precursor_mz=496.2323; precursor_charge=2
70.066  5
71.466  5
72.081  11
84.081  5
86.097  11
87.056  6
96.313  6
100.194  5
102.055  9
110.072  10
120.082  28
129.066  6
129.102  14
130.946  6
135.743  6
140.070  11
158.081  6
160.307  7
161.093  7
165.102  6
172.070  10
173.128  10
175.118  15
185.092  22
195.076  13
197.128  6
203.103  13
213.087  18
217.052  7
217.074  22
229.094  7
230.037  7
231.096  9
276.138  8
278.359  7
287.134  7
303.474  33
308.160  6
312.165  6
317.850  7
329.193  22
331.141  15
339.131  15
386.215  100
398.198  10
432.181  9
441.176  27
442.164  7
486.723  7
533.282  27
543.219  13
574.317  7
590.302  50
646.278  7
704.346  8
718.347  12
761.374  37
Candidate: ETGNGFGPGR - very strong, 99%
Molecular formula: C41H62N14O15 | Precursor mass error: -1.9 ppm | Share of listed intensity explained: 52% | Cleavages seen: 7 of 9 | From protein: 205 kDa microtubule-associated protein (Map205, P23226) | Protein positions: 86-95 | Order taken from the database: E1-T2, P8-G9
Fragment matches: 386.215 (y4); 590.302 (y6); 761.374 (y8); 120.082 (immonium F); 533.282 (y5); 441.176 (b5-H2O); 329.193 (y3); 213.087 (b2-H2O); 175.118 (y1); 203.103 (a2); 172.070 (int(GN)); 102.055 (a1); 231.096 (b2); 704.346 (y7); 229.094 (int(GNG)); 442.164 (b5-NH3); 87.056 (immonium N); 312.165 (y3-NH3); 70.066 (immonium P)

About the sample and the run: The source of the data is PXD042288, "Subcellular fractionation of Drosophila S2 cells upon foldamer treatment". The sample was prepared from Drosophila melanogaster. Conditions of this sample: material: cultured cells; medium: Schneider's Drosophila medium; time: 48 h. Cleaved with trypsin. Instrument: Q Exactive HF (fragmentation by HCD).